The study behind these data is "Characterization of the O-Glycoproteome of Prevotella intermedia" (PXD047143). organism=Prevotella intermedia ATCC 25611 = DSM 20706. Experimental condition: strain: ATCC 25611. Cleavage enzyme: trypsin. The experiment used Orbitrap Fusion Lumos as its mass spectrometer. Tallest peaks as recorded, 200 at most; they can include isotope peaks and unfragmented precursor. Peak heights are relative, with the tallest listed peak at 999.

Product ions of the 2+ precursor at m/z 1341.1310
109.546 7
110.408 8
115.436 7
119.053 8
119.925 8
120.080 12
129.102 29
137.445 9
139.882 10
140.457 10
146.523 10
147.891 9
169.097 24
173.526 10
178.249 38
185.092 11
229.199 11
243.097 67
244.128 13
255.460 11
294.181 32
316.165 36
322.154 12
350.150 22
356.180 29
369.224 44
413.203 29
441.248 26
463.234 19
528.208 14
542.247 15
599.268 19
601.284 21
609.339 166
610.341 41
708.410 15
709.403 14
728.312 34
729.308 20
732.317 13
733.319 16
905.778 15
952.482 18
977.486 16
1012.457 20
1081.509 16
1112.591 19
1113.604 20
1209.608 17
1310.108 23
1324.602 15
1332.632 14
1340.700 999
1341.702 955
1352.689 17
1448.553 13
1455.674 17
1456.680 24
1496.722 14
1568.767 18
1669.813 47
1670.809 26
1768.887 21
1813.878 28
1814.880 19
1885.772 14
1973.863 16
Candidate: [Delta:H(2)C(2)]-SELGEGEANVTLDMKEDEVPAFFK
Reliability: fairly confident, 90%
Modified residues: an acetaldehyde adduct on the N-terminus | Calculated monoisotopic mass: 2680.2578 Da | Error: -3.9 ppm | Bonds covered: 17 of 23 | Neutral mass: 2680.247 Da | Residues the ladder does not order: S1-E2, A8-N9, D13-M14, D17-E18, P20-A21, F23-K24
Peak labels:
609.339 y(5)
243.097 b(2)
1669.813 y(14)
610.341 y(5) 13C
316.165 int PAF
728.312 b(7)
294.181 y(2)
356.180 b(3)
129.102 y(1)-H2O
413.203 b(4)
441.248 y(3)
1670.809 y(14) 13C
169.097 int PA
1456.680 y(12) 13C
1768.887 y(15)
1012.457 b(10)
599.268 b(6)
463.234 int PAFF
952.482 y(8)
1568.767 y(13)
1209.608 y(10)
1455.674 y(12)
1081.509 y(9)
977.486 y(17)²⁺
1973.863 b(18)
708.410 y(6)
1324.602 b(13)-NH3
542.247 b(5)
1332.632 p-NH3²⁺
120.080 immonium F